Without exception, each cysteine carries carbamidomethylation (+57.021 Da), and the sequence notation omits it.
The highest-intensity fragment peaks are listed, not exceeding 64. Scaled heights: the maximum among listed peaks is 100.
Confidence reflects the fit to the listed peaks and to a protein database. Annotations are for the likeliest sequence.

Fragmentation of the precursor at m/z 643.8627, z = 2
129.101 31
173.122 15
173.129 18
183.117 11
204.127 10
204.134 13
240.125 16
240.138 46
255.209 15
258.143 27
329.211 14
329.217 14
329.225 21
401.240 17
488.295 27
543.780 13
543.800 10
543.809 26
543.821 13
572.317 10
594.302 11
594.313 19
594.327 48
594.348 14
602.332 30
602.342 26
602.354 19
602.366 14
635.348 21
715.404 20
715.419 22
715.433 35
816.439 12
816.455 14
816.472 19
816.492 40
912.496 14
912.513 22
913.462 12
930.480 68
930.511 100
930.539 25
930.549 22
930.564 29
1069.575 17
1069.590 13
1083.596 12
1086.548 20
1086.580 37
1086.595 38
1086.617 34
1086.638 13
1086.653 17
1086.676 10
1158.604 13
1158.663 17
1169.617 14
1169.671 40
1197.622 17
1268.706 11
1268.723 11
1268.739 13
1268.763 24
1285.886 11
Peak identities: 204.134 -> y2 +GK; 488.295 -> y4 +RQ; 602.332 -> y5 +N; 715.419 -> y6 +I; 816.472 -> y7 +T; 930.511 -> y8 +N; 1086.595 -> y10 +GV; 543.800 -> y10^2+; 594.327 -> y11^2+ +T; 258.143 -> b3 +VTG; 1083.596 -> b10; 129.101 -> y1-H2O; 912.496 -> y8-H2O; 1069.575 -> y10-NH3; 1169.617 -> y11-H2O; 240.138 -> b3-H2O; 173.129 -> a2; 635.348 -> parent-NH3^2+
ID: VTGVNTINRQGK - very strong
Chemical formula: C53H95N19O18; Monoisotopic mass: 1285.7102 Da; Intensity explained: 36%; Bonds covered: 9 of 11; Organism: Streptomyces globisporus

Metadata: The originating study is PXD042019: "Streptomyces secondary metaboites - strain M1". Species: Streptomyces globisporus. The sample: strain: M1 (rhizosphere isolate); material: mycelium (intracellular proteins); time: 3 days; extract: tryptic/Lys-C peptides of TCA-precipitated protein. Digested with trypsin. The peptides were measured on TripleTOF 5600.